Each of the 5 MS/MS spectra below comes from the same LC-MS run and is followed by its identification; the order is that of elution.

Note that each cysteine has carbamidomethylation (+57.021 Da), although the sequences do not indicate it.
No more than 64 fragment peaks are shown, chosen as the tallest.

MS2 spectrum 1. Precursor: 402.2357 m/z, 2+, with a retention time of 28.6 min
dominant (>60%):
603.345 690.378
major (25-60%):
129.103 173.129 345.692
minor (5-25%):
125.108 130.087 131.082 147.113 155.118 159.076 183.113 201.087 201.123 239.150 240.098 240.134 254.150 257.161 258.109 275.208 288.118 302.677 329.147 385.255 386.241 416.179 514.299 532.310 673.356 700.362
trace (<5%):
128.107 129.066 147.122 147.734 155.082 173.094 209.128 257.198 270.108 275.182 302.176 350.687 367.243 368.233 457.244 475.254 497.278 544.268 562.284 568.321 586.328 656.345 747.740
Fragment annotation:
y1 +K: 147.11
y2 +K: 275.21
y4 +EQ: 532.31
y5 +A: 603.35
y5²⁺: 302.18
y6 +S: 690.38
y6²⁺: 345.69
b2 +LS: 201.12
y1-H2O: 129.10
y1-NH3: 130.09
y2-H2O: 257.20
y3-H2O: 385.26
y3-NH3: 386.24
y4-H2O: 514.30
y6-NH3: 673.36
b2-H2O: 183.11
b3-H2O: 254.15
a2: 173.13
int. SA-CO: 131.08
int. SA: 159.08
int. AE: 201.09
int. EQ-H2O: 240.10
int. QK: 257.16
int. EQ: 258.11
int. SAE-H2O: 270.11
int. SAE: 288.12
int. AEQ: 329.15
int. SAEQ: 416.18
Matches:
1) LSAEQKK (0.99)

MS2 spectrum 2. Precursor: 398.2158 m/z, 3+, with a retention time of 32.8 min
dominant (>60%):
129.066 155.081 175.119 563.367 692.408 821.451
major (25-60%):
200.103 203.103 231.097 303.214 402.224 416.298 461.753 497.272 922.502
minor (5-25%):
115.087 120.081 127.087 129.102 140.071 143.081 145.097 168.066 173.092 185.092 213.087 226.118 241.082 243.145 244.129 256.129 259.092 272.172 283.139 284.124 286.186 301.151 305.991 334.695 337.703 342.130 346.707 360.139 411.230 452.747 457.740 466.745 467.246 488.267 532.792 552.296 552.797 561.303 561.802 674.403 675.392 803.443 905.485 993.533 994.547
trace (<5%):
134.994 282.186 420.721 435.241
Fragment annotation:
y1 +R: 175.12
y2 +K: 303.21
y3 +I: 416.30
y4 +F: 563.37
y4²⁺: 282.19
y5 +E: 692.41
y5²⁺: 346.71
y6 +E: 821.45
y6²⁺: 411.23
y7 +T: 922.50
y7²⁺: 461.75
y8 +A: 993.53
y8²⁺: 497.27
y9²⁺ +A: 532.79
y10²⁺ +G: 561.30
b2 +AG: 129.07
b3 +A: 200.10
y2-NH3: 286.19
y5-H2O: 674.40
y5-H2O²⁺: 337.70
y6-H2O: 803.44
y6-H2O²⁺: 402.22
y7-H2O²⁺: 452.75
y8-H2O²⁺: 488.27
y10-H2O²⁺: 552.30
int. AA-CO: 115.09
int. AA: 143.08
int. AT-CO: 145.10
int. AT-H2O: 155.08
int. AT: 173.09
int. TE-CO: 203.10
int. TE-H2O: 213.09
int. AAT-H2O: 226.12
int. TE: 231.10
int. EE-H2O: 241.08
int. AAT: 244.13
int. EE: 259.09
int. GAAT: 301.15
int. TEE-H2O: 342.13
int. TEE: 360.14
F immonium: 120.08
y10-H2O²⁺ 13C: 552.80
Matches:
1) AGAATEEFIKR (0.99)

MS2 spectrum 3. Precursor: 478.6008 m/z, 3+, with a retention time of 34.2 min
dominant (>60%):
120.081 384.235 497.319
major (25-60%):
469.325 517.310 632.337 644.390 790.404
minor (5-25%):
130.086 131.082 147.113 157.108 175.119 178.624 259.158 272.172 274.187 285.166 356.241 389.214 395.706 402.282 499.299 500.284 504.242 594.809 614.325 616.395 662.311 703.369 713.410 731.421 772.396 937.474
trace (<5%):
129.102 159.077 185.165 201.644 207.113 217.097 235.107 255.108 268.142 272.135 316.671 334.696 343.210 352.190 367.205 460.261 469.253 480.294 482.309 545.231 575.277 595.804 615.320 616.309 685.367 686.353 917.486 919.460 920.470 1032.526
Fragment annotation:
y1 +K: 147.11
y3 +RV: 402.28
y3²⁺: 201.64
y4 +D: 517.31
y4²⁺: 259.16
y5 +D: 632.34
y5²⁺: 316.67
y6 +A: 703.37
y6²⁺: 352.19
y7 +S: 790.40
y7²⁺: 395.71
y8 +F: 937.47
b2 +RQ: 285.17
b3 +V: 384.24
b4 +L: 497.32
b5 +F: 644.39
b6 +S: 731.42
b8 +AD: 917.49
b10²⁺ +DR: 594.81
y1-H2O: 129.10
y1-NH3: 130.09
y4-H2O: 499.30
y4-NH3: 500.28
y5-H2O: 614.33
y6-H2O: 685.37
y6-NH3: 686.35
y7-H2O: 772.40
y8-H2O: 919.46
b2-NH3: 268.14
b3-NH3: 367.21
b4-NH3: 480.29
b6-H2O: 713.41
a3: 356.24
a4: 469.33
a5: 616.40
int. SA-CO: 131.08
int. SA: 159.08
int. FS-CO: 207.11
int. FS-H2O: 217.10
int. FS: 235.11
int. DR: 272.14
F immonium: 120.08
y8-H2O 13C: 920.47
Matches:
1) RQVLFSADDRVK (0.99)

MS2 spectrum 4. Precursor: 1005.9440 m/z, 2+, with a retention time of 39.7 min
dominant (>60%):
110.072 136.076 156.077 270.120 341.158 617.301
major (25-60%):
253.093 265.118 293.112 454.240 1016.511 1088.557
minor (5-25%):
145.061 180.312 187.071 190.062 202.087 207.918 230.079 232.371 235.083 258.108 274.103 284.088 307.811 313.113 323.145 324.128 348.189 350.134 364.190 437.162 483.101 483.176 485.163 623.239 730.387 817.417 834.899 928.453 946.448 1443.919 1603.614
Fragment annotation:
y1 +H: 156.08
y2 +N: 270.12
y3 +A: 341.16
y4 +I: 454.24
y5 +Y: 617.30
y6 +L: 730.39
y7 +S: 817.42
y9 +AQ: 1016.51
b2 +YE: 293.11
b3 +G: 350.13
b4 +S: 437.16
b6 +GE: 623.24
y2-NH3: 253.09
y3-H2O: 323.15
y3-NH3: 324.13
y8-NH3: 928.45
a2: 265.12
int. GS: 145.06
int. EG: 187.07
int. DGG: 230.08
int. EGS: 274.10
int. YIA: 348.19
H immonium: 110.07
Y immonium: 136.08
Matches:
1) YEGSGEDGGAAAQSLYIANH with an M+1 precursor (0.90)

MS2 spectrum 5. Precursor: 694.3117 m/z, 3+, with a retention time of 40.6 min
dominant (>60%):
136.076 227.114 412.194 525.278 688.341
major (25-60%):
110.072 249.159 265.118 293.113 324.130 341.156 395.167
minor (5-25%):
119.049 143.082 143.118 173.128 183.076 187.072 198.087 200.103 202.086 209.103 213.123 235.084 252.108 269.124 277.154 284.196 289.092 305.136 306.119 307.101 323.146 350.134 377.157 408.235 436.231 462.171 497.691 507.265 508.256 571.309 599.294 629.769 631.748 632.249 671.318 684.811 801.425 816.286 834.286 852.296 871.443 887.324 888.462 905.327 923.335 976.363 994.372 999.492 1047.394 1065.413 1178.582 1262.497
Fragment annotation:
y2 +HA: 227.11
y3 +N: 341.16
y4 +A: 412.19
y5 +I: 525.28
y6 +Y: 688.34
y7 +L: 801.43
y8 +S: 888.46
b2 +YE: 293.11
b3 +G: 350.13
b9: 852.30
b10 +A: 923.34
b11 +A: 994.37
b12 +A: 1065.41
y2-H2O: 209.10
y3-H2O: 323.15
y3-NH3: 324.13
y4-NH3: 395.17
y4-NH3²⁺: 198.09
y5-NH3: 508.26
y6-NH3: 671.32
y9-NH3: 999.49
b9-H2O: 834.29
b10-H2O: 905.33
b11-H2O: 976.36
b12-H2O: 1047.39
b14-H2O: 1262.50
a2: 265.12
int. AA: 143.08
int. EG: 187.07
int. AQ: 200.10
int. LY-CO: 249.16
int. NH: 252.11
int. LY: 277.15
int. IANH: 436.23
H immonium: 110.07
Y immonium: 136.08
Matches:
1) YEGSGEDGGAAAQSLYIANHA (0.98)

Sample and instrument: In terms of species, the sample is from Homo sapiens. Fragmentation method: HCD.